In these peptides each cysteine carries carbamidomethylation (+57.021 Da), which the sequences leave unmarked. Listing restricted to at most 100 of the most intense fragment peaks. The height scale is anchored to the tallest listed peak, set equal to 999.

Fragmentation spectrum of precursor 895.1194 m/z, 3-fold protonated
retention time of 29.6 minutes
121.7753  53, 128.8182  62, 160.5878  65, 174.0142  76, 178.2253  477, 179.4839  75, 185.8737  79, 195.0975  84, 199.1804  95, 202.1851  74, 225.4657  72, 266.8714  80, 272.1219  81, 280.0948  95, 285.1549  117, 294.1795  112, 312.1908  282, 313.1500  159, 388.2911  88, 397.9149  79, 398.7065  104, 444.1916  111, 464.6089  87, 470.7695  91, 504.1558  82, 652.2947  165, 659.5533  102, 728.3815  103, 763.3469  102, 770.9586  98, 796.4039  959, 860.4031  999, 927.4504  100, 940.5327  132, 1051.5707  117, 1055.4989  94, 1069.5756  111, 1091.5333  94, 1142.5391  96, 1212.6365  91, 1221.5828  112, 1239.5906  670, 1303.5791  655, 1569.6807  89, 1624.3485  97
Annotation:
- 763.3469: y6
- 860.4031: y7 +P
- 1303.5791: y12
- 652.2947: y12²⁺
- 728.3815: b6
- 940.5327: b8 +LV
- 1069.5756: b9 +E
- 796.4039: y7-CH4SO
- 927.4504: y8-CH4SO
- 1055.4989: y10-CH4SO
- 1142.5391: y11-CH4SO
- 1239.5906: y12-CH4SO
- 1051.5707: b9-H2O
- 199.1804: a2
- 294.1795: internal PLT-H2O
- 312.1908: internal PLT
- 313.1500: internal PSGA
- 444.1916: internal PSGAM
Leading candidate: LLQE(me)TELVEPLTPSGAMPNQAQM(ox)R [0.20] / LLQETE(me)LVEPLTPSGAMPNQAQM(ox)R [0.20]
The site of the modification is ambiguous.
Measured neutral mass: 2682.336 Da

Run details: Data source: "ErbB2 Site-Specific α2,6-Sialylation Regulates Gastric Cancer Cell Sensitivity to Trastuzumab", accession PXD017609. Organism(s): Homo sapiens. Recorded for this sample: material: ErbB2 immunoprecipitate, gel band. Protease used: trypsin. How were the spectra acquired? On Orbitrap Fusion, using HCD.